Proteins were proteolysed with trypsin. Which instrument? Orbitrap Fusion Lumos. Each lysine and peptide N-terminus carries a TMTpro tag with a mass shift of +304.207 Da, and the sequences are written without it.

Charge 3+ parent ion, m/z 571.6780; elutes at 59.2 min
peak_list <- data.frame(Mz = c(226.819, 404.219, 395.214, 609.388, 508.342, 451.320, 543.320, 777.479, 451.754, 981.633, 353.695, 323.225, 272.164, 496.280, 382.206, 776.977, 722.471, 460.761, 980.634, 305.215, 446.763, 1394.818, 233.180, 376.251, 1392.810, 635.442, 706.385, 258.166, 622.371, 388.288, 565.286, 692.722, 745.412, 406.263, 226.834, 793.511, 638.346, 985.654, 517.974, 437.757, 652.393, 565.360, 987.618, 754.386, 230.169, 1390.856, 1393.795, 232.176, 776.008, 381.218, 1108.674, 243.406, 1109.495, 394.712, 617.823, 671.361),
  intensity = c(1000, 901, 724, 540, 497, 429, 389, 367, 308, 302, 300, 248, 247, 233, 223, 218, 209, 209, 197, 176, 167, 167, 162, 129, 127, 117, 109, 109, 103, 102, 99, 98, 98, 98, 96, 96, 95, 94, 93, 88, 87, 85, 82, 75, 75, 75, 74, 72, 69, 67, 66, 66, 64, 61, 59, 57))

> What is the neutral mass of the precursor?
1712.012 Da, which is the difference m/z − 1.00728 multiplied by 3.

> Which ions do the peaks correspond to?
451.32	y1 +K
508.34	y2 +G
609.39	y3 +T
722.47	y4 +L
793.51	y5 +A
406.26	b1 +T
543.32	b2 +H
272.16	b2^2+
706.39	b3 +Y
353.70	b3^2+
404.22	b4^2+ +T
460.76	b5^2+ +L
496.28	b6^2+ +A
395.21	b4-H2O^2+
451.75	b5-H2O^2+
305.22	whole tag

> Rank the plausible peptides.
1) THYTLALTGK - confident, 99%

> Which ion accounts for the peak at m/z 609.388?
Ion: y3. m/z: 609.388. Corresponds to the last 3 residues (TGK), charge 1+.

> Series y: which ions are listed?
y1, y2, y3, y4 and y5.

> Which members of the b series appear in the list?
b1, b2, b3, b4, b5 and b6.